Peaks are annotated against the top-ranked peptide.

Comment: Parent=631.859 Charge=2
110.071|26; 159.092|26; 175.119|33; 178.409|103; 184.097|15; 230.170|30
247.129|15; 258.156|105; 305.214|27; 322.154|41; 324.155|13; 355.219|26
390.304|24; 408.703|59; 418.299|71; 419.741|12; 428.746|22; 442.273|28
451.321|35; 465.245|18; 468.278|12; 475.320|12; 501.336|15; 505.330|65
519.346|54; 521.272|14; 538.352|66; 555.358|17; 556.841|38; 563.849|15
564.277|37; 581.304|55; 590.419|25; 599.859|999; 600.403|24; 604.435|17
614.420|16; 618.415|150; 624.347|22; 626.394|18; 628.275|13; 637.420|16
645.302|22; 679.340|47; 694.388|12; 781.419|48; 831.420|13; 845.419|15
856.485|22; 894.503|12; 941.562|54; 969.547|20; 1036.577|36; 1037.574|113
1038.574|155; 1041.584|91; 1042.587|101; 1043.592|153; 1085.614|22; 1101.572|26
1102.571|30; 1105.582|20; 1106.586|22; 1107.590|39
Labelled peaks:
175.119,y1 +R
322.154,y2 +M[Oxidation]
645.302,y5 +PPE
845.419,y7 +SL
418.299,b1 +[TMTpro]-L
505.330,b2 +S
618.415,b3 +L
941.562,b6 +PPE
258.156,y2-CH4SO
581.304,y5-CH4SO
628.275,y5-NH3
694.388,y6-CH4SO
781.419,y7-CH4SO
600.403,b3-H2O
390.304,a1
590.419,a3
599.859,parent-CH4SO²⁺
305.214,cleaved tag
Ranked matches:
#1 [TMTpro]-LSLPPEM[Oxidation]R: near certain
Monoisotopic mass: 1261.7025 Da
Share of listed intensity explained: 51%
Bond coverage: 5 of 7
Specificity: one end was not made by the enzyme

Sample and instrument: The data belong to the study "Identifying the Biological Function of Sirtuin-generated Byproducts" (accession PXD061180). Organism: Homo sapiens. Sample details: strain: HCT116; material: cell lysate; extract: soluble fraction after 48-58 °C heat gradient; multiplexed treatments: water control, O-acetyl-ADP-ribose, ADP-ribose, nicotinamide, NAD, AMP (1 mM each). Enzyme used for proteolysis: trypsin. These are HCD spectra acquired on Orbitrap Fusion Lumos.